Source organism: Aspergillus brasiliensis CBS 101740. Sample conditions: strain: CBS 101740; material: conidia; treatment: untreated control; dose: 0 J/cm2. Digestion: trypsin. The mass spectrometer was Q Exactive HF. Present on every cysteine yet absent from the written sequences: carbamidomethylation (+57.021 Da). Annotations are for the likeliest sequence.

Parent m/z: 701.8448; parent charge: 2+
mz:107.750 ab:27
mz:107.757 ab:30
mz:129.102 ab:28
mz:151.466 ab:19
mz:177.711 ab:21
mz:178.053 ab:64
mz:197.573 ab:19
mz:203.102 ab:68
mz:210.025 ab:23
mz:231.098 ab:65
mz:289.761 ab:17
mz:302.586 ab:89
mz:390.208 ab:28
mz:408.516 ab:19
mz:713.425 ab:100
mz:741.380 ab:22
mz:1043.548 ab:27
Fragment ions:
713.425  y7
203.102  a2
231.098  b2
390.208  y4
1043.548  y10
Candidates: {"TEEDNTPILGGTR": 0.90}
Chemical formula: C57H95N17O24
Precursor mass error: +1.0 ppm
Backbone bonds with an ion: 4 of 12
Taxon: Aspergillus brasiliensis
Precursor neutral mass: 1401.675 Da
Order not fixed by the main ion series: T1-E2, D4-T6, P7-L9, G10-R13